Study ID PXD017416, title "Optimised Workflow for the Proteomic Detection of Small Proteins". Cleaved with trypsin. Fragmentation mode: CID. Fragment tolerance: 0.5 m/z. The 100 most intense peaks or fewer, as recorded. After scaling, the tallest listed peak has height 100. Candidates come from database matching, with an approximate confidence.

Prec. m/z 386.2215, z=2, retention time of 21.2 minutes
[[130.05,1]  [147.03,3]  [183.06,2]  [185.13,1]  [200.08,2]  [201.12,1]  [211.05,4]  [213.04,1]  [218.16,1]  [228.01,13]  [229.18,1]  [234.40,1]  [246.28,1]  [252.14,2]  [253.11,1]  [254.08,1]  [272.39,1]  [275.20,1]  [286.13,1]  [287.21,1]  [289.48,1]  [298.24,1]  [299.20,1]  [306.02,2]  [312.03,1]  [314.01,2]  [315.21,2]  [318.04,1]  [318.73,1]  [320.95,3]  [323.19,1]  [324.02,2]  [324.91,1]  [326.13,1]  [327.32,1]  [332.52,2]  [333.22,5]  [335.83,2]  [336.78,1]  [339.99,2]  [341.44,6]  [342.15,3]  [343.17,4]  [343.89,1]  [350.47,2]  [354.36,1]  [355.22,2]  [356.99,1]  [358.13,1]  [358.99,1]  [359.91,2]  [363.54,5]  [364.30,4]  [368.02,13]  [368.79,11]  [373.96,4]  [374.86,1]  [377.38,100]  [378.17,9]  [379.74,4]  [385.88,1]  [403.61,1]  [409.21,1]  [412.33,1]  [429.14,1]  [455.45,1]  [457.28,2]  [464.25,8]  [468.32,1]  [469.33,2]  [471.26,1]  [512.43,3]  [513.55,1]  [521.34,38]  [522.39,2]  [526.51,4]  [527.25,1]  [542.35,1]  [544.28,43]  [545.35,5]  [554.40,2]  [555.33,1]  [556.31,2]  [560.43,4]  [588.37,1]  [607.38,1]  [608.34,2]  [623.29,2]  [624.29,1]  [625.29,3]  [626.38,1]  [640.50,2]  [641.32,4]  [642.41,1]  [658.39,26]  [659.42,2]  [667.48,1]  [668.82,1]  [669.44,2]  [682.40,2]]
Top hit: INSNPVK (very high)
PTMs: none
Monoisotopic mass: 770.4287 Da
Error: -0.3 ppm
Share of listed intensity explained: 50%
Observed mass: 770.428 Da
Cleavage: one end was not made by the enzyme
Order taken from the database: S3-N4, P5-V6
Annotated peaks: 147.03 is y1+, 343.17 is y3+, 544.28 is y5+, 658.39 is y6+, 228.01 is b2+, 625.29 is b6+, 641.32 is y6-NH3+, 211.05 is b2-NH3+, 608.34 is b6-NH3+, 377.38 is p-H2O++, 545.35 is y5+ 13C, 626.38 is b6+ 13C, 642.41 is y6-NH3+ 13C, 659.42 is y6+ 13C